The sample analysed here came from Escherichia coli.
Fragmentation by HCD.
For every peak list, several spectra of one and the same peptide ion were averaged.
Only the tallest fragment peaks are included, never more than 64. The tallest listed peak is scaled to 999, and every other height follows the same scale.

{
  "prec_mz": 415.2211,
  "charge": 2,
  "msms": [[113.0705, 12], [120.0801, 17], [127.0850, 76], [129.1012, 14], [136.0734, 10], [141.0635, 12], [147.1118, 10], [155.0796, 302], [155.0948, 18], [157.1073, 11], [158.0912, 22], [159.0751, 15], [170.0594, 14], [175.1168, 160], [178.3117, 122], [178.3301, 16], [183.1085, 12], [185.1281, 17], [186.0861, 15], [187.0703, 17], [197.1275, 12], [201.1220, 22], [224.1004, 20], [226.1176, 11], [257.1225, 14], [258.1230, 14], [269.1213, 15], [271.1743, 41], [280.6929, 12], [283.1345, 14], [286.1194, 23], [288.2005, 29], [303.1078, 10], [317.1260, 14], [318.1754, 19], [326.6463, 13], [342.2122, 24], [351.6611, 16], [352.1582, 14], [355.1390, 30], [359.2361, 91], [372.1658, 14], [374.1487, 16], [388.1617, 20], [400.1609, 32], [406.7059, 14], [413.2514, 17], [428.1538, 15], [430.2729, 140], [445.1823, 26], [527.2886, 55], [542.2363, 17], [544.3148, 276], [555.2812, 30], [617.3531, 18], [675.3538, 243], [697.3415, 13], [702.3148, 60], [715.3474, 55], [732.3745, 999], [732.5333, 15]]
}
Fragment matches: 732.3745 is y7; 155.0796 is b2; 544.3148 is y5; 675.3538 is y6; 175.1168 is y1; 430.2729 is y4; 359.2361 is y3; 127.0850 is a2; 715.3474 is y7-NH3; 527.2886 is y5-NH3; 271.1743 is y2-NH3; 400.1609 is b4; 288.2005 is y2; 342.2122 is y3-NH3; 286.1194 is b3; 158.0912 is y1-NH3; 388.1617 is internal-MNAA; 185.1281 is internal-AI; 542.2363 is b6; 374.1487 is internal-GMNA; 186.0861 is internal-NA; 372.1658 is a4; 406.7059 is p-NH3 2+; 257.1225 is internal-NAA; 258.1230 is a3; 317.1260 is internal-MNA; 157.1073 is y1-H2O; 303.1078 is internal-GMN
Rank 1: PGMNAAIR, probability 0.99
Modified residues: none | Monoisotopic mass: 828.4276 Da | Source protein: ATP-dependent 6-phosphofructokinase isozyme 1 (pfkA, P0A796) | Residues: 15-22 | Taxon: Escherichia coli | Residues whose order the peaks leave open: none